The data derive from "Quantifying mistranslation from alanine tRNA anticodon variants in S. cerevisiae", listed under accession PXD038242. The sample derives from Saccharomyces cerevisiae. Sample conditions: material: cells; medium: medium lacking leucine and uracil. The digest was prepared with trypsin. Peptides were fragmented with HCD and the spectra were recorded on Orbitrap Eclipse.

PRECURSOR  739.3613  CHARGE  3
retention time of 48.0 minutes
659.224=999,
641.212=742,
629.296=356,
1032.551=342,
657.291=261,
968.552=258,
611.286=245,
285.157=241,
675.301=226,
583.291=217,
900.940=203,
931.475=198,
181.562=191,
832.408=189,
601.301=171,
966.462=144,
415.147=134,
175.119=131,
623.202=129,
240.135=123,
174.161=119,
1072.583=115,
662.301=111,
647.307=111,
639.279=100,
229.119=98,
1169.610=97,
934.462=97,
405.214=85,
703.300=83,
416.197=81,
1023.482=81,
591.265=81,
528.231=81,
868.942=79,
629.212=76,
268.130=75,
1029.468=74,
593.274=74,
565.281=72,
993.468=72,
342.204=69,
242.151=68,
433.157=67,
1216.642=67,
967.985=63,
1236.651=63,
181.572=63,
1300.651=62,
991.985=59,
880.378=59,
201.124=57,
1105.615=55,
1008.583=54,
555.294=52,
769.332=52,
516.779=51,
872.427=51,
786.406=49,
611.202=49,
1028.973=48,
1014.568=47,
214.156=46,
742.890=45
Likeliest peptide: K[Acetyl]NMGGDSAIMHPSQM[Oxidation]VISVR [confident, 99%]
Monoisotopic mass: 2215.0548 Da
Mass error: +3.3 ppm
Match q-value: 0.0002
Source protein: Clathrin heavy chain (CHC1, P22137)
Residues: 63-82
Species: Saccharomyces cerevisiae
Measured neutral mass: 2215.062 Da
Residues the ladder does not order: G5-D6, A8-I9, P12-V19
Fragment assignments: y9 1032.551, y9-CH4SO 968.552, b2 285.157, y17++ 900.940, y18++ 966.462, y1 175.119, y10 1169.610, y18-CH4SO++ 934.462, b3 416.197, y19++ 1023.482, y17-CH4SO++ 868.942, b2-NH3 268.130, y11-CH4SO 1236.651, y11 1300.651, y10-CH4SO 1105.615, y9++ 516.779, y16++ 872.427, y14++ 786.406, y13++ 742.890